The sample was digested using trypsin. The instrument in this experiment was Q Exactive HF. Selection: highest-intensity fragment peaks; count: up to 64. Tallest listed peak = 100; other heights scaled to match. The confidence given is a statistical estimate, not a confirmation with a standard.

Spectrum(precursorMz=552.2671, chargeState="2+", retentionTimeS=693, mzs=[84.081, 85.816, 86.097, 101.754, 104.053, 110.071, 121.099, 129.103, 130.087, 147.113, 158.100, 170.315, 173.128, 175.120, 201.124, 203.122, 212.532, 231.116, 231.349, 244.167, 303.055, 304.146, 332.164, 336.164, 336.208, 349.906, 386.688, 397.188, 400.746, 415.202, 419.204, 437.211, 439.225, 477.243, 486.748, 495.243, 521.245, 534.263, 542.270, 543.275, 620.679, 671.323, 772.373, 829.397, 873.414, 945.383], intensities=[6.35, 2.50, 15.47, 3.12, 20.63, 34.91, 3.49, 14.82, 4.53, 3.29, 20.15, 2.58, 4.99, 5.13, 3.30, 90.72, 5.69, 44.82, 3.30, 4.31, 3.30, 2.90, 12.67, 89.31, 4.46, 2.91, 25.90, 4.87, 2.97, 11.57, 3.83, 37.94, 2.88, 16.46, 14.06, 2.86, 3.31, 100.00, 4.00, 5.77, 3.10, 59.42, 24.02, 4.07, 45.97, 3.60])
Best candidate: MVTTHGGGTSR, very strong, 99%
PTMs: none
Mass error: +0.6 ppm
Explained intensity: 82%
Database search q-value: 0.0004
Observed mass: 1102.520 Da
Assignments:
imm(M): 104.053
imm(H): 110.071
int. VT-28: 173.128
y1: 175.120
int. VT: 201.124
a2: 203.122
b2: 231.116
b3: 332.164
y7^2: 336.164
y8^2: 386.688
b4-18: 415.202
y9^2: 437.211
y5: 477.243
y10^2: 486.748
y6: 534.263
y7: 671.323
y8: 772.373
y9: 873.414